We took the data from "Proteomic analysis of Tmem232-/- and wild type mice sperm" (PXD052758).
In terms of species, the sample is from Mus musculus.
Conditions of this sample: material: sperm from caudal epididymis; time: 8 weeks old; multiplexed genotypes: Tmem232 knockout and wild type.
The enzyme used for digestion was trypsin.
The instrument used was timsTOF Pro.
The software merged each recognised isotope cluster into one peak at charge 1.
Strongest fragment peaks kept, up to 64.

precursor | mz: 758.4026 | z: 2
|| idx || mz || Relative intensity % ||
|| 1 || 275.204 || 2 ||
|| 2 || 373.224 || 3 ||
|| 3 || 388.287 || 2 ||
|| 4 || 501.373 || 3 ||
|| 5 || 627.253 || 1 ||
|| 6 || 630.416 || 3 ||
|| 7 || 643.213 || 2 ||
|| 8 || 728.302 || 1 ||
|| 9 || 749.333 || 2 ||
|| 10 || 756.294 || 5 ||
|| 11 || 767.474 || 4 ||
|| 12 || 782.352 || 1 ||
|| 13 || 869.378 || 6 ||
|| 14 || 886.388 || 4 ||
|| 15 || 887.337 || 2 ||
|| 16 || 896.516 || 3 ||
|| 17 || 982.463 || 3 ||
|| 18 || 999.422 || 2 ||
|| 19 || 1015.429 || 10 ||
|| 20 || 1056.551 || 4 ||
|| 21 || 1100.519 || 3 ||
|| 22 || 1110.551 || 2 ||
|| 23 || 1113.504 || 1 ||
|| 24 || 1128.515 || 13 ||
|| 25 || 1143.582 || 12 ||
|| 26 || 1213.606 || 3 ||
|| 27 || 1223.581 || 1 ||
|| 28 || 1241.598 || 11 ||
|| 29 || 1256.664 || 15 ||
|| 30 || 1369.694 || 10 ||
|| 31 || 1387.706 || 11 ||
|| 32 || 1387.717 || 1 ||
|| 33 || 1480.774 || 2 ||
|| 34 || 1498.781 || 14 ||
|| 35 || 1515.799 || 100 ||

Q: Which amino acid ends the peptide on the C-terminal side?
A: Residue: lysine (K).

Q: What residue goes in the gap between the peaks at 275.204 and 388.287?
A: With a residue mass of 113.084, leucine or isoleucine (L/I) matches the gap of 113.083.

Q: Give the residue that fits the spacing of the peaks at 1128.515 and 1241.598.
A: It works out to 113.083, which fits leucine or isoleucine (L/I) (residue mass 113.084).

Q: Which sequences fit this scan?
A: KMLSC(cam)EHELLKK
Confidence: high, 99%

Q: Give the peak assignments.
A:
m/z 1515.799: p
m/z 1256.664: y10
m/z 1128.515: b9
m/z 1143.582: y9
m/z 1387.706: y11
m/z 1241.598: b10
m/z 1015.429: b8
m/z 1369.694: b11
m/z 767.474: y6
m/z 886.388: b7
m/z 1056.551: y8
m/z 1213.606: a10
m/z 1100.519: a9
m/z 630.416: y5
m/z 896.516: y7
m/z 373.224: b3
m/z 501.373: y4
m/z 749.333: b6
m/z 275.204: y2
m/z 388.287: y3
m/z 1223.581: b10-H2O